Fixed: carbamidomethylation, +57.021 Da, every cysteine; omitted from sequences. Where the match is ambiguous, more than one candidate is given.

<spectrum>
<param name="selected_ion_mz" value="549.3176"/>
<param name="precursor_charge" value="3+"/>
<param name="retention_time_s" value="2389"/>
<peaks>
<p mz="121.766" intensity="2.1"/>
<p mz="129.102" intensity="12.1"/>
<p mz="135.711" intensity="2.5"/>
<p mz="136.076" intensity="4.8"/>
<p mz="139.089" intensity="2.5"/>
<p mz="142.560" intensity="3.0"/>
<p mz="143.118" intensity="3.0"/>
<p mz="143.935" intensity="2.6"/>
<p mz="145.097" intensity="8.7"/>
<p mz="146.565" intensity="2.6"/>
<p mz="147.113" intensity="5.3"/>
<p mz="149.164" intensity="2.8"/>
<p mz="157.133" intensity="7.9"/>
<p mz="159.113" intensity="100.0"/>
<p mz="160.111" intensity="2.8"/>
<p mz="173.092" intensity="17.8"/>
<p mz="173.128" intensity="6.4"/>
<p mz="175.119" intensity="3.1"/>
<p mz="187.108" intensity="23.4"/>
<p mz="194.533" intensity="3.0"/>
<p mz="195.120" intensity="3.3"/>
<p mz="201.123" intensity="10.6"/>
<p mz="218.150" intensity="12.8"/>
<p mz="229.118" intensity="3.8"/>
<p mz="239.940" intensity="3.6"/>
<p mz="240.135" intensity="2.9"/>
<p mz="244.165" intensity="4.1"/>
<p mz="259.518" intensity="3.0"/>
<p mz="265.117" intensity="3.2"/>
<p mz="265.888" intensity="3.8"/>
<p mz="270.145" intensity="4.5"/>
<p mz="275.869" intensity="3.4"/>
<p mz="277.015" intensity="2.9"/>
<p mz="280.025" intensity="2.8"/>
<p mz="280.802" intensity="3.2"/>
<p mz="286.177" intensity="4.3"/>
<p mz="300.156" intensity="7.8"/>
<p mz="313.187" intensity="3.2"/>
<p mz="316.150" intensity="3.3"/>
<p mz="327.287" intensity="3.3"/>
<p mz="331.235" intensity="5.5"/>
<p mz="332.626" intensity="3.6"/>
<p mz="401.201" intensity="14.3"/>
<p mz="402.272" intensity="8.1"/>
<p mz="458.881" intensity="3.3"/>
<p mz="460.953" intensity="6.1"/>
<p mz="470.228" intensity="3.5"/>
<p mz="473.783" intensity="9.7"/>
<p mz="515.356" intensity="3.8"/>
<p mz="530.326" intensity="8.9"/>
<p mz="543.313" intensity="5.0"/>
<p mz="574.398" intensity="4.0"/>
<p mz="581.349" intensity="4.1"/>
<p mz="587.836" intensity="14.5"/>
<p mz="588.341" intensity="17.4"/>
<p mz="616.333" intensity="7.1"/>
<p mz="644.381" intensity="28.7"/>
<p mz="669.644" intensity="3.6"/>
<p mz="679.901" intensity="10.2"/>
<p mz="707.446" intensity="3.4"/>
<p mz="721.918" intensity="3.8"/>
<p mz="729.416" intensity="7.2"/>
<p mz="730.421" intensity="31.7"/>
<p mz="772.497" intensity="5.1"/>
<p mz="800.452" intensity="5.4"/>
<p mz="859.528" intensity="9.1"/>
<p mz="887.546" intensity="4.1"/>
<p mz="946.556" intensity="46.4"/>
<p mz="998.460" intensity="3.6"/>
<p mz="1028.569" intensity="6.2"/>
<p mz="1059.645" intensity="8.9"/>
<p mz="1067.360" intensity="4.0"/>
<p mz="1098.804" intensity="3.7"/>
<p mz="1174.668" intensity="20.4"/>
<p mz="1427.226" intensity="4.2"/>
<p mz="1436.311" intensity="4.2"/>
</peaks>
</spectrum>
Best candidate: SVTAIDISSEKLALAK - high, 99%
Modifications: none; Molecular formula: C72H128N18O25; Theoretical neutral mass: 1644.9298 Da; Precursor error: +0.7 ppm; Intensity explained: 73%; Bonds covered: 13 of 15; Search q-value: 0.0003; Species: Escherichia coli; Precursor neutral mass: 1644.931 Da
Assigned peaks:
- 147.11: y1
- 218.15: y2
- 331.24: y3
- 402.27: y4
- 515.36: y5
- 772.50: y7
- 859.53: y8
- 946.56: y9
- 473.78: y9^2
- 1059.65: y10
- 530.33: y10^2
- 1174.67: y11
- 587.84: y11^2
- 644.38: y12^2
- 679.90: y13^2
- 730.42: y14^2
- 187.11: b2
- 129.10: y1-H2O
- 201.12: y2-NH3
- 721.92: y14-NH3^2
- 270.15: b3-H2O
- 159.11: a2
- 543.31: parent-H2O^3
- 145.10: internal TA-CO
- 173.09: internal TA
- 229.12: internal ID
- 286.18: internal TAI
- 300.16: internal AID
- 316.15: internal DIS
- 401.20: internal TAID
- 588.34: y11^2 iso1

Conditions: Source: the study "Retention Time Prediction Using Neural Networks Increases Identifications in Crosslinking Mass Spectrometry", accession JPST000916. Taxonomy: Escherichia coli. The study develops a neural network (xiRT) to predict chromatographic retention times of crosslinked peptides and uses them to rescore crosslink identifications. Data come from a DSS-crosslinked E. coli lysate separated by SEC, SCX, hSAX and reversed-phase chromatography, and from a crosslinked Fanconi anaemia monoubiquitin ligase complex separated by SCX and reversed phase. Experimental condition: material: Fanconi anaemia monoubiquitin ligase complex; extract: SCX fractionation; fraction: SCX 25 to 28. Digest: trypsin. Tandem mass spectra were obtained on Q Exactive.